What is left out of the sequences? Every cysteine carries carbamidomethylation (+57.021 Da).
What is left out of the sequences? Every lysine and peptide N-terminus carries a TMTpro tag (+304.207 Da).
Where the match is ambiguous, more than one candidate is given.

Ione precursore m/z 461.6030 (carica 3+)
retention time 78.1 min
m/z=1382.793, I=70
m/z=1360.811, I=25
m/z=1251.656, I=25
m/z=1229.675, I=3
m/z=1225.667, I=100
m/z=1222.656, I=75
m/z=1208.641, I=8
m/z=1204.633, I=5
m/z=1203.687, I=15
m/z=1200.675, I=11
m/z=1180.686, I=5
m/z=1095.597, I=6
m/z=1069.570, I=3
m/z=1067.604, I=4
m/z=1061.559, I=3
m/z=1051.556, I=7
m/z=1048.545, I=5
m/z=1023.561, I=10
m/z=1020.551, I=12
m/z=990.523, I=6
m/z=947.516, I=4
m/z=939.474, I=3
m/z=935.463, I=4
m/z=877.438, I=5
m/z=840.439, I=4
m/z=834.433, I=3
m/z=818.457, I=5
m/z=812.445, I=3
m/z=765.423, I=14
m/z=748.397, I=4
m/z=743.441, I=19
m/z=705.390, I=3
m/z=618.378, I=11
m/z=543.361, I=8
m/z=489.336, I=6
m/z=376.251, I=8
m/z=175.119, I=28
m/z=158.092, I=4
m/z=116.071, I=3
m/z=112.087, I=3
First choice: ALEAELAALR + a sodium ion in place of a proton (+21.982 Da) (site open) (confidence 90%)
Species: Rattus norvegicus; Measured neutral mass: 1381.787 Da
Annotation:
175.119 y1 +R
543.361 y5
765.423 y7 +AE(+21.98)
376.251 b1 +A
489.336 b2 +L
618.378 b3 +E
840.439 b5 +AE(+21.98)
1095.597 b8 +LAA
158.092 y1-NH3
748.397 y7-NH3
877.438 y8-NH3
990.523 y9-NH3
812.445 a5
1067.604 a8
1382.793 prec
112.087 R-NH3 immonium

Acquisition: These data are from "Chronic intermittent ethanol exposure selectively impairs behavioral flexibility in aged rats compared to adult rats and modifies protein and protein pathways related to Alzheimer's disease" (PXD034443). The sample was sourced from Rattus norvegicus. Protein digestion was performed with trypsin. Spectra were acquired on Q Exactive HF.